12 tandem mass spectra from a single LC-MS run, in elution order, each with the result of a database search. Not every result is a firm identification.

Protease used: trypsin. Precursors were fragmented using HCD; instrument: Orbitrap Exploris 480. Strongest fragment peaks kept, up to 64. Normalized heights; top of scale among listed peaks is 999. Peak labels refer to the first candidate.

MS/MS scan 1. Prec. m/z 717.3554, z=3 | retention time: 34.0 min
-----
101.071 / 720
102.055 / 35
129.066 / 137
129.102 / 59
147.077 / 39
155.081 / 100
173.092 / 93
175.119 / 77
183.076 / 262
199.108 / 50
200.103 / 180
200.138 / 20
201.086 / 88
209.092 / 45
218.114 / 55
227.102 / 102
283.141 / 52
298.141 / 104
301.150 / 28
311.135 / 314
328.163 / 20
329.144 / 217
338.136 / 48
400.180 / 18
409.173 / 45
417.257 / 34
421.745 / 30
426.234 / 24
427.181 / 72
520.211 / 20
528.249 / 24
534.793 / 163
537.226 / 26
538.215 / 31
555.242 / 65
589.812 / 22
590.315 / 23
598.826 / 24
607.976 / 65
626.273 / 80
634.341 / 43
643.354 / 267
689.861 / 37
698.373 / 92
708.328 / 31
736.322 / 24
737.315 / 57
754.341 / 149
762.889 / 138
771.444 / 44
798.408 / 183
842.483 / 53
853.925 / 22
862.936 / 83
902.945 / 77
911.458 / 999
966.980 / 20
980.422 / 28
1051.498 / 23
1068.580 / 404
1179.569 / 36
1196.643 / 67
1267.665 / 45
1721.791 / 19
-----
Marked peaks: 175.119 -> y1 +R, 417.257 -> y4 +GGK, 643.354 -> y6 +PE, 771.444 -> y7 +K, 842.483 -> y8 +A, 421.745 -> y8^2, 1068.580 -> y10 +PE, 534.793 -> y10^2, 1196.643 -> y11 +Q, 598.826 -> y11^2, 1267.665 -> y12 +A, 634.341 -> y12^2, 698.373 -> y13^2 +Q, 762.889 -> y14^2 +E, 798.408 -> y15^2 +A, 862.936 -> y16^2 +E, 911.458 -> y17^2 +P, 607.976 -> y17^3, 201.086 -> b2 +EA, 329.144 -> b3 +Q, 555.242 -> b5 +PE, 626.273 -> b6 +A, 754.341 -> b14^2, 589.812 -> y11-H2O^2, 590.315 -> y11-NH3^2, 689.861 -> y13-NH3^2, 853.925 -> y16-H2O^2, 902.945 -> y17-NH3^2, 966.980 -> y18-NH3^2, 183.076 -> b2-H2O, 311.135 -> b3-H2O, 409.173 -> b4-NH3, 537.226 -> b5-H2O, 538.215 -> b5-NH3, 737.315 -> b7-H2O, 102.055 -> a1, 173.092 -> a2, 301.150 -> a3, 199.108 -> internal PE-CO, 200.103 -> internal AQ, 200.138 -> internal AK, 209.092 -> internal PE-H2O, 227.102 -> internal PE, 298.141 -> internal PEA, 328.163 -> internal QAQ, 400.180 -> internal AEQA, 426.234 -> internal PEAK, 427.181 -> internal PEAE, 101.071 -> imm. Q
Top hit: EAQPEAEQAQPEAKPEGGKR (prob. 99%)
Modified residues: none; Monoisotopic mass: 2149.0400 Da; Explained intensity: 89%; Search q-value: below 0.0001

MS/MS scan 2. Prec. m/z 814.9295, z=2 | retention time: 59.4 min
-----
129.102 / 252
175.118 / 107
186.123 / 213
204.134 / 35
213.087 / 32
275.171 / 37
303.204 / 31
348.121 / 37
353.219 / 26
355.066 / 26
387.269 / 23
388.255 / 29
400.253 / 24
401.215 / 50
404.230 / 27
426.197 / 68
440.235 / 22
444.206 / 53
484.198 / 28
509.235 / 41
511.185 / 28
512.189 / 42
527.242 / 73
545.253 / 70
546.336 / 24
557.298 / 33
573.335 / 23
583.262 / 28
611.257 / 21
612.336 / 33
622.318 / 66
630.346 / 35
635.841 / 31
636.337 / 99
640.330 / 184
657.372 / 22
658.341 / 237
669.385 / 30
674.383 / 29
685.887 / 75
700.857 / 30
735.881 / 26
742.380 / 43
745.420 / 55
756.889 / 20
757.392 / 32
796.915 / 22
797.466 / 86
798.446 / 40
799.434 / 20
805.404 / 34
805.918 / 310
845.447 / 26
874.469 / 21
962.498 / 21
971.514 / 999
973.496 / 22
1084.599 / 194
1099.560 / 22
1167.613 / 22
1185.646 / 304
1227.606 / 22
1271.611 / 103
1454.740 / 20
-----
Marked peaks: 175.118 -> y1 +R, 387.269 -> y3 +VI, 573.335 -> y5 +GE, 674.383 -> y6 +T, 745.420 -> y7 +A, 874.469 -> y8 +E, 971.514 -> y9 +P, 1084.599 -> y10 +L, 1185.646 -> y11 +T, 657.372 -> y12^2 +K, 685.887 -> y13^2 +G, 444.206 -> b4, 545.253 -> b5 +T, 658.341 -> b6 +L, 1454.740 -> b14, 426.197 -> b4-H2O, 527.242 -> b5-H2O, 640.330 -> b6-H2O, 630.346 -> a6, 805.918 -> prec-H2O^2, 186.123 -> internal GK, 400.253 -> internal GKTL
Top hit: EEGKTLPEATGEVIR (prob. 99%)
Modified residues: none; Monoisotopic mass: 1627.8417 Da; Explained intensity: 65%; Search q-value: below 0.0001

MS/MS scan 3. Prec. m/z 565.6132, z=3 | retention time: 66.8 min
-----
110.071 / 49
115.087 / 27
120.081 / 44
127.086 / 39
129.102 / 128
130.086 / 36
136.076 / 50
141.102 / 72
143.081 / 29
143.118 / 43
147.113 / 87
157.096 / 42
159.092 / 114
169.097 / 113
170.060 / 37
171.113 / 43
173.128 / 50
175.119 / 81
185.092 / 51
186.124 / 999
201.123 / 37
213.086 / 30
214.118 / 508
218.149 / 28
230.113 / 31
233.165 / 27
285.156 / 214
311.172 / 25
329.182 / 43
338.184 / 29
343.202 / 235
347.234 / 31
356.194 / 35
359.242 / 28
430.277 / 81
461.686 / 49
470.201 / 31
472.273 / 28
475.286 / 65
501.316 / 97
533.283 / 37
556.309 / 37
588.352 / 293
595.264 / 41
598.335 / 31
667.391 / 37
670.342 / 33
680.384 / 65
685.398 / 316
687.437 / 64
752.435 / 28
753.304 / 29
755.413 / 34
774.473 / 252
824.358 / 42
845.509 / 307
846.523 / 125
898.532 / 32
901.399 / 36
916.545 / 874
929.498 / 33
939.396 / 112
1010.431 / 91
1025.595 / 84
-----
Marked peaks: 175.119 -> y1 +R, 359.242 -> y3 +AL, 430.277 -> y4 +A, 501.316 -> y5 +A, 588.352 -> y6 +S, 685.398 -> y7 +P, 343.202 -> y7^2, 595.264 -> b5, 939.396 -> b9, 470.201 -> b9^2, 1010.431 -> b10 +A, 667.391 -> y7-H2O, 230.113 -> internal TGA, 329.182 -> internal VTGA, 338.184 -> internal HVT, 110.071 -> imm. H, 159.092 -> imm. W
Top hit: WDGHVTGADAPSAAALR (prob. 99%)
Modified residues: none; Monoisotopic mass: 1693.8172 Da; Explained intensity: 25%; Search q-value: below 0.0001
Probably co-isolated: NVAASVIQTVK (2+, m/z 565.33): 147.113 -> y1, 214.118 -> b2, 285.156 -> b3, 356.194 -> b4, 475.286 -> y4, 687.437 -> y6, 774.473 -> y7, 845.509 -> y8, 916.545 -> y9

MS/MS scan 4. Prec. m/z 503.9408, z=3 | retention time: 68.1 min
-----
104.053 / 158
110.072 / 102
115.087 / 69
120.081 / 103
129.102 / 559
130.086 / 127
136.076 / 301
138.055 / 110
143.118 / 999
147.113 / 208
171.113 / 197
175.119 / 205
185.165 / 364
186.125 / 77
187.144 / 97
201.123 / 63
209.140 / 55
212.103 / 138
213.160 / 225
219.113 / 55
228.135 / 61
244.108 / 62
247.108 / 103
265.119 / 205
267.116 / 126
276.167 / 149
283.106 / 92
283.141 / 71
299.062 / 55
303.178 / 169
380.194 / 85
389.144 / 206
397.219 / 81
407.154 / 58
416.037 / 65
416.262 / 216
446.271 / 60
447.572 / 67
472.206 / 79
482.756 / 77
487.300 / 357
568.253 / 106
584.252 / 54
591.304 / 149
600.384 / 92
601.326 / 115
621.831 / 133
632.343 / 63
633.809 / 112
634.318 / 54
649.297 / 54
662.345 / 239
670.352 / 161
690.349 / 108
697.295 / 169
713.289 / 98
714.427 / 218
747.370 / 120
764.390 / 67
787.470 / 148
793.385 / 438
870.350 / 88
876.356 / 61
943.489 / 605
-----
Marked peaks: 147.113 -> y1 +K, 632.343 -> y5, 747.370 -> y6 +D, 943.489 -> y8 +PV, 621.831 -> y11^2 +NGK, 670.352 -> y12^2 +P, 171.113 -> b2 +GI, 129.102 -> y1-H2O, 130.086 -> y1-NH3, 143.118 -> a2, 397.219 -> internal PNGK
Top hit: GIPNGKPVDEWGIK (prob. 90%)
Modified residues: none; Monoisotopic mass: 1508.7987 Da; Explained intensity: 32%; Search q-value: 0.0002
Probably co-isolated: EYNLALGAR (2+, m/z 503.77): 175.119 -> y1, 303.178 -> y3, 407.154 -> b3, 416.262 -> y4, 487.300 -> y5, 600.384 -> y6, 714.427 -> y7

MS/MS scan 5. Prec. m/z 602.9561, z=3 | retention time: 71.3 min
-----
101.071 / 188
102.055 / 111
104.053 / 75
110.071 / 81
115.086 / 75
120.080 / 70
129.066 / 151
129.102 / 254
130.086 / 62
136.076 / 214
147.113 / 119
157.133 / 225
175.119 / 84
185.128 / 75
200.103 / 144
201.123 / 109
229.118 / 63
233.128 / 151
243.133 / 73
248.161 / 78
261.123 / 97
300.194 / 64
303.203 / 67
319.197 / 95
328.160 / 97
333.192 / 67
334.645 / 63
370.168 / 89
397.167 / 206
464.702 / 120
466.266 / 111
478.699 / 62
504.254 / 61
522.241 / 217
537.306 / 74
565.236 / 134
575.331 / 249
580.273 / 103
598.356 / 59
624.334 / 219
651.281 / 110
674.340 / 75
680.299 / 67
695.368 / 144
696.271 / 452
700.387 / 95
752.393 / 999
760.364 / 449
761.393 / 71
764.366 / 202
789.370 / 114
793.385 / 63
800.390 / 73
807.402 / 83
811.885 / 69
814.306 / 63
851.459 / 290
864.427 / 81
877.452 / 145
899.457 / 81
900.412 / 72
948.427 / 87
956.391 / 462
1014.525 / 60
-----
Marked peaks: 147.113 -> y1 +K, 248.161 -> y2 +T, 319.197 -> y3 +A, 466.266 -> y4 +F, 537.306 -> y5 +A, 624.334 -> y6 +S, 695.368 -> y7 +A, 752.393 -> y8 +G, 851.459 -> y9 +V, 1014.525 -> y10 +Y, 811.885 -> y15^2, 565.236 -> b5, 696.271 -> b6 +M, 397.167 -> b7^2 +P, 956.391 -> b8 +Y, 478.699 -> b8^2, 129.102 -> y1-H2O, 130.086 -> y1-NH3, 233.128 -> internal PY-CO, 261.123 -> internal PY, 101.071 -> imm. Q, 104.053 -> imm. M, 110.071 -> imm. H, 120.080 -> imm. F, 136.076 -> imm. Y
Top hit: SPDHQMPYVGASAFATK (prob. 99%)
Modified residues: none; Monoisotopic mass: 1805.8407 Da; Explained intensity: 53%; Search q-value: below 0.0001
Probably co-isolated: AGAQLLEPMM(+15.99)K (2+, m/z 602.81): 129.066 -> b2, 200.103 -> b3, 328.160 -> b4, 522.241 -> y4, 651.281 -> y5, 764.366 -> y6, 877.452 -> y7

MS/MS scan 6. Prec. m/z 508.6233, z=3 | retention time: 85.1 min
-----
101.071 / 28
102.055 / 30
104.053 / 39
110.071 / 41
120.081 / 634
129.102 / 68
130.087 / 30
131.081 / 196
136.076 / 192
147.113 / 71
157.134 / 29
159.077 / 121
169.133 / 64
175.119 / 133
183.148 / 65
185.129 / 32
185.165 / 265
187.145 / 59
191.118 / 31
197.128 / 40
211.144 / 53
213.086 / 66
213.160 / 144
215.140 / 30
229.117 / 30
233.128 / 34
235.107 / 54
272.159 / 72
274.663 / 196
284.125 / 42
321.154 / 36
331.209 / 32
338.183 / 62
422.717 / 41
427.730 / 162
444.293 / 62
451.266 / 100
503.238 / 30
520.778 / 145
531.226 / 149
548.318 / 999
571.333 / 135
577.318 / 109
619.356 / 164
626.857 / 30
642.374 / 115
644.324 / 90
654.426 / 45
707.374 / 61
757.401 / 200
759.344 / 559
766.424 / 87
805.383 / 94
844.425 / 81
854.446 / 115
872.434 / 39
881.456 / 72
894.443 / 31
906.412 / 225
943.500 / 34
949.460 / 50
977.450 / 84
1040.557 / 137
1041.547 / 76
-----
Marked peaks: 147.113 -> y1 +K, 707.374 -> y6, 844.425 -> y7 +H, 422.717 -> y7^2, 943.500 -> y8 +V, 1040.557 -> y9 +P, 520.778 -> y9^2, 577.318 -> y10^2 +L, 626.857 -> y11^2 +V, 159.077 -> b2 +SA, 272.159 -> b3 +I, 129.102 -> y1-H2O, 130.087 -> y1-NH3, 131.081 -> a2, 101.071 -> imm. Q, 102.055 -> imm. E, 110.071 -> imm. H, 120.081 -> imm. F
Top hit: SAIVLPVHFEGQVK (prob. 99%)
Modified residues: none; Monoisotopic mass: 1522.8508 Da; Explained intensity: 26%; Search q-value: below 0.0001
Probably co-isolated: MRNELDFAPLYR (3+, m/z 508.92): 175.119 -> y1, 338.183 -> y2, 451.266 -> y3, 548.318 -> y4, 619.356 -> y5, 644.324 -> b5, 759.344 -> b6, 766.424 -> y6, 881.456 -> y7, 906.412 -> b7, 977.450 -> b8

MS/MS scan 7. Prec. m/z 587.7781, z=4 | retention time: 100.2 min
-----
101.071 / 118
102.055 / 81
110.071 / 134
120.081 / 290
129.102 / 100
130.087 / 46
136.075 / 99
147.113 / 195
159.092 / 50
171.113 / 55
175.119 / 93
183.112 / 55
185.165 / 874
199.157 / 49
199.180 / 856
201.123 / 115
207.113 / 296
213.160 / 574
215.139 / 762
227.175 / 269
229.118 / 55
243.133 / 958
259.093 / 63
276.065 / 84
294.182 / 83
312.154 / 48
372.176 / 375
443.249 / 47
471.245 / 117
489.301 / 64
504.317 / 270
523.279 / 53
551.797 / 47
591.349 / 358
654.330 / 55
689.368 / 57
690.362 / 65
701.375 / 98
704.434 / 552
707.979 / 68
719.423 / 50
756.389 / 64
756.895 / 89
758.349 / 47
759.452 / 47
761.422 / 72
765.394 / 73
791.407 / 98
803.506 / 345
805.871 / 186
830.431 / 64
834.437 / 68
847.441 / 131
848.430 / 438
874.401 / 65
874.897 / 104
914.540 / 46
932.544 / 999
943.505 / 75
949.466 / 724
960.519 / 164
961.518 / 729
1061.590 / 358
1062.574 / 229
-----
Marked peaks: 175.119 -> y1 +R, 523.279 -> y8^2, 654.330 -> y10^2 +FD, 805.871 -> y13^2 +GMD, 874.401 -> y14^2 +H, 707.979 -> y17^3 +C(+57.02)DV, 227.175 -> b2 +LL, 199.180 -> a2, 101.071 -> imm. Q, 110.071 -> imm. H, 120.081 -> imm. F, 159.092 -> imm. W, 874.897 -> y14^2 iso1
Top hit: LLC(+57.02)DVHGMDFDQAWDITRR (prob. 90%)
Modified residues: carbamidomethylation on C3; Monoisotopic mass: 2347.0838 Da; Explained intensity: 17%; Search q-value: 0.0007

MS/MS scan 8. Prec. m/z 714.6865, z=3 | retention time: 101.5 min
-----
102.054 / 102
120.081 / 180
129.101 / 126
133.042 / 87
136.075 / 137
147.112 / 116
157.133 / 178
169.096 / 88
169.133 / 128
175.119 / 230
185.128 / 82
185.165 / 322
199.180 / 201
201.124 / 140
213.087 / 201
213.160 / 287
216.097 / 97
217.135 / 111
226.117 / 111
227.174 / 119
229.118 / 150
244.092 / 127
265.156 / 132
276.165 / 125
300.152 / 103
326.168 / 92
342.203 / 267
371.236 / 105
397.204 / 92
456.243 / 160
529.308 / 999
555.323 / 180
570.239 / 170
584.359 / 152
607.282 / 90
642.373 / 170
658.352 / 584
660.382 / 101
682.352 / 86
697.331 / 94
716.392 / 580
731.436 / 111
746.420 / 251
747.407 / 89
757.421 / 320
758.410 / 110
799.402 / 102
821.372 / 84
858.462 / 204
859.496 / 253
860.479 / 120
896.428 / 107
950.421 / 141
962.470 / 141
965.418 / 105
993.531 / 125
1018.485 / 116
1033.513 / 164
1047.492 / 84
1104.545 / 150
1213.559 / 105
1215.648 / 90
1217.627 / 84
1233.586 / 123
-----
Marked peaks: 175.119 -> y1 +R, 276.165 -> y2 +T, 529.308 -> y5 +PGV, 265.156 -> y5^2, 658.352 -> y6 +E, 757.421 -> y7 +V, 858.462 -> y8 +T, 1018.485 -> y9 +C(+57.02), 213.160 -> b2 +VL, 342.203 -> b3 +E, 555.323 -> b5 +VN, 896.428 -> b8 +PED, 185.165 -> a2, 326.168 -> internal VEP, 456.243 -> internal LEVN, 570.239 -> internal PEDLD, 102.054 -> imm. E, 133.042 -> imm. C(cam)
Top hit: VLEVNPEDLDC(+57.02)TVEPGVTR (prob. 50%) or VIEVNPEDLDC(+57.02)TVEPGVTR (prob. 50%)
Leucine and isoleucine cannot be told apart here.

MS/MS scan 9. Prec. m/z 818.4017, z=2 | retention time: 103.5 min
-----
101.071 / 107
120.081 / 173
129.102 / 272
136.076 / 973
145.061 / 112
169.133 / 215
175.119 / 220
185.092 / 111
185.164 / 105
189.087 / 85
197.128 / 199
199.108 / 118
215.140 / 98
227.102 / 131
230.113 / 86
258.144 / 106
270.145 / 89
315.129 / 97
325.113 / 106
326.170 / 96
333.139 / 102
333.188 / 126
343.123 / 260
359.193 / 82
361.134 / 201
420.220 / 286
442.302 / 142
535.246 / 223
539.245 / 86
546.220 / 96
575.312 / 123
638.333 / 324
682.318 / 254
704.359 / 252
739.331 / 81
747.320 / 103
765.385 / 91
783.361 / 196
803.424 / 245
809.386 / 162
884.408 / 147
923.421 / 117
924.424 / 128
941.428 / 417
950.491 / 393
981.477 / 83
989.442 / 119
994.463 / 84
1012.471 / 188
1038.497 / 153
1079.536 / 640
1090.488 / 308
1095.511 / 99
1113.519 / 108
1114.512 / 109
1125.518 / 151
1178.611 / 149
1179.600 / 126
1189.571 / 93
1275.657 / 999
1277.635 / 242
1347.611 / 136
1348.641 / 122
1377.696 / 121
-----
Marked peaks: 175.119 -> y1 +R, 333.188 -> y3 +GT, 575.312 -> y5 +LE, 704.359 -> y6 +E, 803.424 -> y7 +V, 950.491 -> y8 +F, 1079.536 -> y9 +E, 1178.611 -> y10 +V, 1275.657 -> y11 +P, 638.333 -> y11^2, 361.134 -> b4, 343.123 -> b4-H2O, 539.245 -> b6-H2O, 333.139 -> a4, 809.386 -> prec-H2O^2, 326.170 -> internal PVE, 120.081 -> imm. F
Top hit: SDGTPVEFVELEGTR (prob. 90%)
Modified residues: none; Monoisotopic mass: 1634.7788 Da; Explained intensity: 37%; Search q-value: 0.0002

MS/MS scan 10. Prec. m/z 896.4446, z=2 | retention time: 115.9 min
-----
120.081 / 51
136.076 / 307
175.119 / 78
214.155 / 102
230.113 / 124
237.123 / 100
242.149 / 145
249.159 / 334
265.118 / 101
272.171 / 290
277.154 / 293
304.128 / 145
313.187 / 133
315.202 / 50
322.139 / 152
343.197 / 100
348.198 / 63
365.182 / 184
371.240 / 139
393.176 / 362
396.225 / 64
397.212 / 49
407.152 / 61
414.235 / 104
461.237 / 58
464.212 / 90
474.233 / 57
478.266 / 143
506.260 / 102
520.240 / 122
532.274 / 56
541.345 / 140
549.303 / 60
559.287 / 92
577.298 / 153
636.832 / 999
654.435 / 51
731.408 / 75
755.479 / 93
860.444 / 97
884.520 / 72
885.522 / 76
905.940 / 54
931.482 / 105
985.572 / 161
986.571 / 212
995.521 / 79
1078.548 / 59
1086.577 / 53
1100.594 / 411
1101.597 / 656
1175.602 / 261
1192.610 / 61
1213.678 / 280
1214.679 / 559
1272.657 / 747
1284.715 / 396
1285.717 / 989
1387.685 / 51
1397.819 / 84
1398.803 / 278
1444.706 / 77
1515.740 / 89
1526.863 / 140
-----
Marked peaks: 175.119 -> y1 +R, 731.408 -> y7, 860.444 -> y8 +E, 931.482 -> y9 +A, 1078.548 -> y10 +F, 1175.602 -> y11 +P, 1272.657 -> y12 +P, 636.832 -> y12^2, 1387.685 -> y13 +D, 1444.706 -> y14 +G, 1515.740 -> y15 +A, 277.154 -> b2 +LY, 520.240 -> b5 +AGD, 249.159 -> a2, 120.081 -> imm. F, 136.076 -> imm. Y
Top hit: LYAGDPPFAEALAEATR (prob. 99%)
Modified residues: none; Monoisotopic mass: 1790.8839 Da; Explained intensity: 32%; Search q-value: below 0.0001
Probably co-isolated: YTGAIAIDTETLGLVPR (2+, m/z 895.49): 265.118 -> b2, 272.171 -> y2, 322.139 -> b3, 371.240 -> y3, 393.176 -> b4, 506.260 -> b5, 541.345 -> y5, 577.298 -> b6, 755.479 -> y7, 884.520 -> y8, 985.572 -> y9, 1100.594 -> y10, 1213.678 -> y11, 1284.715 -> y12

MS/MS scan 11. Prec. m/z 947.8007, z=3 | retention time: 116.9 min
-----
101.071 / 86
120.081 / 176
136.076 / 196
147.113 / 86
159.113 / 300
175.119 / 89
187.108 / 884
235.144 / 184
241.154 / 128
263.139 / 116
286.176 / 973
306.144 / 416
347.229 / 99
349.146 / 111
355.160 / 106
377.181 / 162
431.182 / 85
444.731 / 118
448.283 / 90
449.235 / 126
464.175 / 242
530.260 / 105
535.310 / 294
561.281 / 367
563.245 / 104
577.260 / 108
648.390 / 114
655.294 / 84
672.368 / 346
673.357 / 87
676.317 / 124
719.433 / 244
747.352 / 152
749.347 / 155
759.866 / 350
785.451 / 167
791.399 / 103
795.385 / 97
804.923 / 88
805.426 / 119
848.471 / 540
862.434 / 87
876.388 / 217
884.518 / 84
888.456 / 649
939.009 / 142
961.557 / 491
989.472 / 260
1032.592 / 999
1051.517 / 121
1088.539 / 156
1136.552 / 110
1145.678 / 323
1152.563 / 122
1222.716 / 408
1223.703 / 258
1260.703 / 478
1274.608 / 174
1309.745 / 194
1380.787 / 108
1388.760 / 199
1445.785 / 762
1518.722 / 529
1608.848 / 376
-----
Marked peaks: 175.119 -> y1 +R, 791.399 -> y6, 888.456 -> y7 +P, 444.731 -> y7^2, 1051.517 -> y8 +Y, 1152.563 -> y9 +T, 1136.552 -> b10, 673.357 -> b6-CH4SO, 101.071 -> imm. Q, 120.081 -> imm. F, 136.076 -> imm. Y
Top hit: LFTM(+15.99)LDSLAQPEQAQTYPPYNIER (prob. 90%)
Modified residues: oxidation on M4; Monoisotopic mass: 2840.3691 Da; Explained intensity: 12%; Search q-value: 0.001
Probably co-isolated: SVVYGQDIAIEALSTSIK (2+, m/z 947.51): 147.113 -> y1, 187.108 -> b2, 286.176 -> b3, 347.229 -> y3, 449.235 -> b4, 535.310 -> y5, 648.390 -> y6, 749.347 -> b7, 848.471 -> y8, 961.557 -> y9, 1032.592 -> y10, 1145.678 -> y11, 1260.703 -> y12, 1388.760 -> y13, 1445.785 -> y14, 1608.848 -> y15

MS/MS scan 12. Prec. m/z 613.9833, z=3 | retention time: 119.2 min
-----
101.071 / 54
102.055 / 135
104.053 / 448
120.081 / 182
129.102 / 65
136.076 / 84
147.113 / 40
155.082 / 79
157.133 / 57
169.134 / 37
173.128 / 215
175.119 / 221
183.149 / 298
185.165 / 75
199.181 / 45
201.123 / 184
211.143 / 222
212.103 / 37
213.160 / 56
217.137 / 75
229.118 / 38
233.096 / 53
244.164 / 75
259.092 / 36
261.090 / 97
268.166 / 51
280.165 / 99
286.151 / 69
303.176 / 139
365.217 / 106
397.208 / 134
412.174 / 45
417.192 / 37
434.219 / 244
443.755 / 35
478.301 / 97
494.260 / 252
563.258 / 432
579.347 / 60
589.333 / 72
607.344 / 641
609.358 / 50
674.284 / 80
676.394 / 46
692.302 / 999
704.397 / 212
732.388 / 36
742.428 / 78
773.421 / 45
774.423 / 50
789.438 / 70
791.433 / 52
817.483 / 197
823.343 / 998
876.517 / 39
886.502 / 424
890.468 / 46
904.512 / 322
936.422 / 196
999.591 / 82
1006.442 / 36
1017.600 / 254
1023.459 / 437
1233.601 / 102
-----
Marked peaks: 175.119 -> y1 +R, 303.176 -> y2 +Q, 434.219 -> y3 +M, 563.258 -> y4 +E, 692.302 -> y5 +E, 823.343 -> y6 +M, 412.174 -> y6^2, 936.422 -> y7 +I, 1023.459 -> y8 +S, 1233.601 -> y10 +PI, 211.143 -> b2 +LP, 365.217 -> b4 +PG, 478.301 -> b5 +I, 607.344 -> b6 +E, 704.397 -> b7 +P, 817.483 -> b8 +I, 904.512 -> b9 +S, 1017.600 -> b10 +I, 286.151 -> y2-NH3, 417.192 -> y3-NH3, 1006.442 -> y8-NH3, 589.333 -> b6-H2O, 886.502 -> b9-H2O, 999.591 -> b10-H2O, 183.149 -> a2, 579.347 -> a6, 876.517 -> a9, 155.082 -> internal PG, 173.128 -> internal IS-CO, 201.123 -> internal IS, 233.096 -> internal ME-CO, 259.092 -> internal EE, 261.090 -> internal ME, 268.166 -> internal PGI, 397.208 -> internal PGIE, 494.260 -> internal PPGIE, 101.071 -> imm. Q, 102.055 -> imm. E, 104.053 -> imm. M
Top hit: LPPGIEPISIMEEMQR (prob. 98%)
Modified residues: none; Monoisotopic mass: 1838.9270 Da; Explained intensity: 85%; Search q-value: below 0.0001